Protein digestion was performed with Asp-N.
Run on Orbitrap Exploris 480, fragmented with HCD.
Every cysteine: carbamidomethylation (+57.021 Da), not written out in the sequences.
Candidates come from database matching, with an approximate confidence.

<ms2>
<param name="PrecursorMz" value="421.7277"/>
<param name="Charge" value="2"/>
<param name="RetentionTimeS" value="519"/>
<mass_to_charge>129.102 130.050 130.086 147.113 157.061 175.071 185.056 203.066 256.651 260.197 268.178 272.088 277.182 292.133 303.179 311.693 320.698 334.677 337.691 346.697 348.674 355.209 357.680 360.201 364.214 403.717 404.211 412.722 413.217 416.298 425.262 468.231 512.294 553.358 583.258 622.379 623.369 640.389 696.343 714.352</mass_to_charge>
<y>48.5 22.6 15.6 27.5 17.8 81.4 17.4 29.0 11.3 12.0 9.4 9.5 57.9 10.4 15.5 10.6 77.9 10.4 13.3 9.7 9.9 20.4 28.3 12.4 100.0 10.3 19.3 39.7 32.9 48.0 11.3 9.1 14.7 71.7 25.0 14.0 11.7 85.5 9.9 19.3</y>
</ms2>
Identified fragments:
129.10 y1-18
130.09 y1-17
147.11 y1
175.07 a2
185.06 b2-18
203.07 b2
260.20 y2
272.09 b3-18
277.18 y4^2+
292.13 b5^2+
311.69 y5-18^2+
320.70 y5^2+
348.67 b6^2+
355.21 y6-18^2+
364.21 y6^2+
412.72 precursor-18^2+
413.22 precursor-17^2+
416.30 y3
468.23 internal SSHR
553.36 y4
583.26 b5
622.38 y5-18
623.37 y5-17
640.39 y5
696.34 b6
Best hit: DSSHRLK (almost certain, 99%)
Modified residues: none
Formula: C34H59N13O12
Precursor mass error: +0.3 ppm
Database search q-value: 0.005
Specificity: one end was not made by the enzyme
Order not shown by the fragments: none